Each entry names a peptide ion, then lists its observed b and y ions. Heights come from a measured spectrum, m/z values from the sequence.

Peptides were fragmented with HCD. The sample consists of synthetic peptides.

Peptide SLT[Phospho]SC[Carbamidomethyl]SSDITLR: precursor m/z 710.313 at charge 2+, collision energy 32
175.119 (26) = y1
201.123 (36) = b2
288.203 (6) = y2
382.137 (11) = b3
389.251 (22) = y3
476.232 (10) = y8++
502.335 (32) = y4
617.362 (11) = y5
704.394 (34) = y6
791.426 (100) = y7
951.456 (59) = y8
1038.488 (50) = y9

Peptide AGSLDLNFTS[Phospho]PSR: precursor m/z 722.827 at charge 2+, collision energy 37
129.066 (15) = b2
175.119 (28) = y1
216.098 (56) = b3
262.151 (9) = y2
329.182 (4) = b4
359.204 (100) = y3
444.209 (20) = b5
526.202 (10) = y4
557.293 (5) = b6
627.250 (10) = y5
774.318 (18) = y6
888.361 (24) = y7
1001.445 (24) = y8
1116.472 (17) = y9

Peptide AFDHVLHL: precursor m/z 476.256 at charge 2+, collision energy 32
132.102 (31) = y1
219.113 (26) = b2
269.161 (100) = y2
309.690 (52) = y5++
334.140 (10) = b3
367.203 (40) = y6++
382.245 (40) = y3
410.709 (29) = b7++
440.737 (48) = y7++
471.199 (40) = b4
481.313 (29) = y4
570.267 (61) = b5
618.372 (37) = y5
683.351 (73) = b6
733.399 (57) = y6
880.468 (6) = y7

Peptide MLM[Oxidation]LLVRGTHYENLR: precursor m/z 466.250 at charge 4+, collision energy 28
175.119 (3) = y1
245.132 (7) = b2
347.680 (4) = y5++
392.167 (2) = b3
402.246 (6) = y3
416.209 (4) = y6++
453.249 (5) = y11+++
490.944 (18) = y12+++
531.289 (13) = y4
539.956 (92) = y13+++
573.294 (3) = y9++
577.651 (100) = y14+++
584.820 (2) = b10++
622.828 (12) = y10++
679.370 (26) = y11++
694.352 (14) = y5
735.912 (39) = y12++
809.430 (9) = y13++
831.411 (1) = y6

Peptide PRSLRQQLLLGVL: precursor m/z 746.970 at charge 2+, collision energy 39
132.102 (17) = y1
231.170 (22) = y2
254.161 (42) = b2
288.192 (5) = y3
341.193 (8) = b3
369.722 (49) = b6++
401.276 (3) = y4
433.751 (44) = b7++
454.277 (8) = b4
490.293 (53) = b8++
546.835 (75) = b9++
603.378 (31) = b10++
610.378 (15) = b5
631.888 (100) = b11++
681.422 (20) = b12++
698.443 (14) = y12++
866.495 (3) = b7
1039.662 (5) = y9
1092.664 (7) = b9
1152.746 (5) = y10
1239.778 (27) = y11
1262.769 (3) = b11

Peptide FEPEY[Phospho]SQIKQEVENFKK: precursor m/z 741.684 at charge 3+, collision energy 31
147.113 (9) = y1
275.208 (7) = y2
277.118 (22) = b2
536.319 (3) = y4
575.317 (4) = y9++
665.362 (4) = y5
739.404 (1) = y12++
764.430 (6) = y6
860.919 (10) = y13++
893.473 (9) = y7
973.967 (100) = y15++
1021.531 (9) = y8
1149.626 (10) = y9

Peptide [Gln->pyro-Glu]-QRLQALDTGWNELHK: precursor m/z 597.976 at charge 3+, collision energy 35
147.113 (13) = y1
255.145 (18) = b4++
268.140 (7) = b2
284.172 (41) = y2
290.664 (8) = b5++
320.674 (2) = y5++
347.206 (3) = b6++
381.224 (8) = b3
397.256 (14) = y3
404.719 (1) = b7++
413.714 (6) = y6++
442.225 (9) = y7++
455.243 (4) = b8++
483.754 (3) = b9++
492.749 (9) = y8++
509.283 (47) = b4
526.298 (13) = y4
550.262 (1) = y9++
576.793 (2) = b10++
580.320 (100) = b5
640.341 (38) = y5
693.404 (29) = b6
698.336 (2) = b12++
808.431 (59) = b7
826.421 (17) = y6
883.442 (24) = y7
909.479 (5) = b8
966.500 (24) = b9
984.490 (12) = y8
1099.517 (12) = y9
1152.580 (2) = b10
1212.601 (1) = y10
1266.623 (1) = b11
1395.665 (2) = b12

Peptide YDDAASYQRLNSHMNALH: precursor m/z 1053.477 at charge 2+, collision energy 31
156.077 (80) = y1
269.161 (25) = y2
340.198 (12) = y3
394.124 (11) = b3
454.241 (14) = y4
465.162 (5) = b4
536.199 (3) = b5
585.281 (12) = y5
722.340 (8) = y6
761.339 (26) = b13++
785.881 (8) = y13++
809.372 (6) = y7
826.860 (17) = b14++
856.918 (23) = y15++
883.881 (67) = b15++
914.431 (18) = y16++
919.400 (100) = b16++
923.415 (4) = y8
975.942 (52) = b17++
1070.454 (4) = b9
1297.581 (15) = b11
1320.659 (3) = y11
1384.613 (11) = b12
1483.722 (3) = y12
1521.672 (11) = b13
1652.712 (6) = b14
1766.755 (3) = b15
1950.876 (5) = b17

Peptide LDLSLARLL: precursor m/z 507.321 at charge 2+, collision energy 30
132.102 (10) = y1
229.118 (48) = b2
245.186 (6) = y2
293.208 (2) = y5++
342.202 (9) = b3
385.232 (2) = b7++
393.266 (4) = y7++
401.287 (8) = y3
429.234 (6) = b4
441.774 (3) = b8++
472.324 (43) = y4
585.408 (52) = y5
672.440 (100) = y6
769.457 (5) = b7
785.524 (62) = y7
882.541 (4) = b8
900.551 (35) = y8

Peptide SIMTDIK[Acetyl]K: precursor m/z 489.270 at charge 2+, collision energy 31
147.113 (4) = y1
201.123 (40) = b2
317.218 (36) = y2
332.164 (2) = b3
389.212 (4) = y6++
430.302 (14) = y3
433.212 (6) = b4
545.329 (18) = y4
646.377 (45) = y5
777.417 (100) = y6

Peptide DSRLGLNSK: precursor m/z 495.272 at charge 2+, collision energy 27
147.113 (11) = y1
234.145 (14) = y2
348.188 (4) = y3
359.167 (4) = b3
378.704 (2) = b7++
422.220 (2) = b8++
437.759 (100) = y8++
472.251 (3) = b4
518.293 (4) = y5
529.273 (3) = b5
631.377 (4) = y6
642.357 (10) = b6
756.400 (19) = b7
843.432 (13) = b8

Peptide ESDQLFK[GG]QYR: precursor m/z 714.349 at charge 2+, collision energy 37
175.119 (25) = y1
217.082 (4) = b2
332.109 (4) = b3
338.182 (20) = y2
428.227 (3) = y5++
466.241 (31) = y3
708.379 (53) = y4
855.447 (100) = y5
968.531 (48) = y6
1096.590 (12) = y7
1211.617 (8) = y8